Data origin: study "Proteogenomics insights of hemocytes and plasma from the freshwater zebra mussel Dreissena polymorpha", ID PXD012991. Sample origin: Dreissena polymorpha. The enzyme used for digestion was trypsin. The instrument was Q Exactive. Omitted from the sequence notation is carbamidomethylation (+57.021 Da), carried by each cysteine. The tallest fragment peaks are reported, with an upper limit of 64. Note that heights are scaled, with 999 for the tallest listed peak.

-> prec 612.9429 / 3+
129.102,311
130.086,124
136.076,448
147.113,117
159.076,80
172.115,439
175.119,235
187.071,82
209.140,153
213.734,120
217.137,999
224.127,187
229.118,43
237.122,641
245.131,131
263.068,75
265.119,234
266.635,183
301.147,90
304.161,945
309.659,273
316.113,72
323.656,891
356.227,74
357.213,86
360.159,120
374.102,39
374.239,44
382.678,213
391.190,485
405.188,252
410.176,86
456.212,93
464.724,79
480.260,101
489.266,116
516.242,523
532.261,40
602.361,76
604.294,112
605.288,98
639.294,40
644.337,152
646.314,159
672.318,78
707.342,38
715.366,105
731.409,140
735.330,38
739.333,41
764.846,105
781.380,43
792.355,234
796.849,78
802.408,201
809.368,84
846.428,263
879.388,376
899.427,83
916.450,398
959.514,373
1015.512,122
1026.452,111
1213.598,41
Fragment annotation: 175.12 (y1); 304.16 (y2); 516.24 (y4); 644.34 (y5); 802.41 (y7); 916.45 (y8); 1015.51 (y9); 639.29 (y11^2); 739.33 (y13^2); 796.85 (y14^2); 245.13 (b2); 360.16 (b3); 899.43 (y8-NH3); 764.85 (y14-CH4SO^2); 217.14 (a2); 316.11 (internal DAE)
Peptide call: MLDAEDM[+15.9949]VNSAKPDER
Estimated confidence: 0.99
PTMs: oxidation on M7
Calculated mass: 1835.8030 Da
Matched intensity: 33%
Cleavages seen: 10 of 15
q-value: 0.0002
From protein: F-actin cross-linking protein (DPMN_090261, A0A9D4KXE1)
Location: 220-235
Observed mass: 1835.807 Da
Order taken from the database: M1-L2, A4-E5, D6-M7, S10-A11, P13-D14